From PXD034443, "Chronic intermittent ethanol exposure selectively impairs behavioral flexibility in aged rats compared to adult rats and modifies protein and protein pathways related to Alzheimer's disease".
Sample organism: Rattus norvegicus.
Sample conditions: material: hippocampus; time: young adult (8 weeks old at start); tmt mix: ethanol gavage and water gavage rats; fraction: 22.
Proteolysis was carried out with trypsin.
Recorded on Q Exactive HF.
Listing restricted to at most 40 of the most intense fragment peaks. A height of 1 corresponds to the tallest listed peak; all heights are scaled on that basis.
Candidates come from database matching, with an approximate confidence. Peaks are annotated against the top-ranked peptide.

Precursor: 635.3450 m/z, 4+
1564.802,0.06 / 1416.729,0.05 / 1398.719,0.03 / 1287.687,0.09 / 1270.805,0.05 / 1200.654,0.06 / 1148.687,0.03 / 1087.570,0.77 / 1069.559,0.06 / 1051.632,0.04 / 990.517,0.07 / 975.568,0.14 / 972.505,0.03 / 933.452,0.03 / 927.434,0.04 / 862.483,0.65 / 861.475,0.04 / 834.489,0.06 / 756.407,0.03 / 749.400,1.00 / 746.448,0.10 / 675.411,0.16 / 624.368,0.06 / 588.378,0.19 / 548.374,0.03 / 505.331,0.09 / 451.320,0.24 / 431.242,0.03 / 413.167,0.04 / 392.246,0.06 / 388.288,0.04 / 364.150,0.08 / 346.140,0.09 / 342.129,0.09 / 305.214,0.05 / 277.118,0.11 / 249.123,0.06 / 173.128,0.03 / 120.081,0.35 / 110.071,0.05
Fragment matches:
y1 +K[TMTpro]	451.320
y2 +H	588.378
y3 +S	675.411
y4 +A	746.448
y5 +D	861.475
y5^2	431.242
y6 +E	990.517
y7 +P	1087.570
y8 +L	1200.654
y9 +S	1287.687
y10 +E	1416.729
b1 +[TMTpro]-S	392.246
b2 +L	505.331
b4 +ED	749.400
b5 +L	862.483
b6 +I	975.568
y6-H2O	972.505
y7-H2O	1069.559
y10-H2O	1398.719
a5	834.489
int. FE-CO	249.123
int. FE	277.118
int. PED	342.129
int. FES-H2O	346.140
int. FES	364.150
int. PEDA	413.167
H immonium	110.071
F immonium	120.081
tag ion	305.214
Peptide matches:
  [TMTpro]-SLEDLIFESLPEDASHK[TMTpro] [0.99]
Calculated monoisotopic mass: 2537.3510 Da
Explained intensity: 91%
Protein: Arginyl-tRNA--protein transferase 1 (Ate1, A0A8I6AL43)
Species: Rattus norvegicus
Order taken from the database: E3-D4